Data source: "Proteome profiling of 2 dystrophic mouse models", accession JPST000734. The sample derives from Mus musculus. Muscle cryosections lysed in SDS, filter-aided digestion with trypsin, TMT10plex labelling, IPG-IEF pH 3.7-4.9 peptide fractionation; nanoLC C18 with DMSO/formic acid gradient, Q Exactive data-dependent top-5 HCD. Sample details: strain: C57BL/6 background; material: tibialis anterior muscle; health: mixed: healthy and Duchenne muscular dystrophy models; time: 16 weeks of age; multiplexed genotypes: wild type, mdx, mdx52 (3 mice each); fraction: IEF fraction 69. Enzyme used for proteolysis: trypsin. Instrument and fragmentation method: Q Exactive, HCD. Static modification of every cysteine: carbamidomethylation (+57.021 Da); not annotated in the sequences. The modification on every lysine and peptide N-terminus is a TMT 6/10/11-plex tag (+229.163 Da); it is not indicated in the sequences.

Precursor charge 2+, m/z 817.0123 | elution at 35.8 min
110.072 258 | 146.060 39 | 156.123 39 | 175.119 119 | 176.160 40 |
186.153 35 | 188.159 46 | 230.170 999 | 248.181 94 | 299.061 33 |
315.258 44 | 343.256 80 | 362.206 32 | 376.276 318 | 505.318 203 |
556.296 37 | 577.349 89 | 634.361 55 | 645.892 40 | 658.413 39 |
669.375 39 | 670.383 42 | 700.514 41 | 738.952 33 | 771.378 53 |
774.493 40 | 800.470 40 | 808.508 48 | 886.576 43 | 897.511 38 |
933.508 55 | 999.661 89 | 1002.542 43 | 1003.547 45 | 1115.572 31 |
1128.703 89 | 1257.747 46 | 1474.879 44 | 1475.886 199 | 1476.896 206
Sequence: LKDAIEEK - 98%
Elemental formula: C65[13C]12H132N13[15N]3O21 | Theoretical neutral mass: 1632.0067 Da | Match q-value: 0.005 | Source protein: Unconventional myosin-Ib (Myo1b, P46735) | Location: 950-957 | Stretches of unproven order: D3-A4
Ion assignments:
y1 376.276
y2 505.318
y3 634.361
y6 933.508
y7++ 645.892
b1 343.256
b2 700.514
b4 886.576
b5 999.661
b6 1128.703
b7 1257.747
y5-H2O 800.470
a1 315.258
tag ion 230.170